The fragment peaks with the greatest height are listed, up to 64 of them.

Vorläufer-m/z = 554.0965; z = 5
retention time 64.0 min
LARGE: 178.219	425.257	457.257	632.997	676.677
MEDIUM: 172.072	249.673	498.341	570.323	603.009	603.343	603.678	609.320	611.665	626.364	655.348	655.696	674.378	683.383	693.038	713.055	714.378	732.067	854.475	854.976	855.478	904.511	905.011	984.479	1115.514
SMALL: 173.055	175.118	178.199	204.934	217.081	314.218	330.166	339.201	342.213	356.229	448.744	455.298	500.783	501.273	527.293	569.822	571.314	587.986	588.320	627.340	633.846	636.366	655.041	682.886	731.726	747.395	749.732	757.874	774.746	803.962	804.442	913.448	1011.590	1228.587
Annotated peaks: 175.118 y1, 457.257 y8++, 571.314 y10++, 609.320 y16+++, 632.997 y17+++, 676.677 y18+++, 714.378 y19+++, 747.395 y20+++, 172.072 b2, 527.293 b4, 626.364 b5, 425.257 y8-CH4SO++, 448.744 y8-NH3++, 330.166 int DTL, 455.298 int IK(gg)V
Peptide matches: {"GNIK(gg)VLMATNRPDTLDPALM(ox)RPGR": 0.90}
Mods: a diglycine remnant of ubiquitin on K4 and oxidation on M20; Molecular formula: C116H200N38O36S2; Intensity explained: 34%; Backbone bonds with an ion: 9 of 23; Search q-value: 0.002; Taxon: Homo sapiens; Stretches of unproven order: G1-N2, I3-K4, T9-T14, L15-D16, P17-G23

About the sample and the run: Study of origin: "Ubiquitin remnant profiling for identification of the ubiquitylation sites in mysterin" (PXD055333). Species: Homo sapiens. The sample: strain: HEK293T; material: cells; genotype: mysterin RING finger mutant (H4014N) overexpression; extract: K-ε-GG ubiquitin remnant peptide enrichment. The protein sample was treated with trypsin for digestion. Data were collected with HCD fragmentation on Orbitrap Fusion Lumos.